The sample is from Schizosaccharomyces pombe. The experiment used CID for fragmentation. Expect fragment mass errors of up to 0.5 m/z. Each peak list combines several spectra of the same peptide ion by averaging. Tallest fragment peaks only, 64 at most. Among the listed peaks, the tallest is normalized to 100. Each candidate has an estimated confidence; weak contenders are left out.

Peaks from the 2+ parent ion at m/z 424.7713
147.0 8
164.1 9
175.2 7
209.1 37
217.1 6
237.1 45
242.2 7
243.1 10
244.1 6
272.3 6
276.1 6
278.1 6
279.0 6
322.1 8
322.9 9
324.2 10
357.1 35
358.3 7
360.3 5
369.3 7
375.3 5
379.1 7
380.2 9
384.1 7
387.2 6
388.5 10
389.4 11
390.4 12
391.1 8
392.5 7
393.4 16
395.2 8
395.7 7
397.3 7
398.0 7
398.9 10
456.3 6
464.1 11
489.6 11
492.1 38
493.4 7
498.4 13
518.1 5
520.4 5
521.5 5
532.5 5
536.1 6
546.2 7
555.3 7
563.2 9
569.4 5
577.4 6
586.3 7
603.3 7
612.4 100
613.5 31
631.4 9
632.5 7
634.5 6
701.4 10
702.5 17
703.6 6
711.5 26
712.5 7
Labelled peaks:
mz,ion
147.0,y1
357.1,y3
456.3,y4
555.3,y5
612.4,y6
711.5,y7
237.1,b2
393.4,b4
492.1,b5
702.5,b7
242.2,y2-H2O
243.1,y2-NH3
276.1,b3-H2O
375.3,b4-H2O
209.1,a2
358.3,y3 isotope
613.5,y6 isotope
703.6,b7 isotope
712.5,y7 isotope
Best match: HVGVVPLK
Chance of being right: 0.99
Mods: none | Calculated monoisotopic mass: 847.5280 Da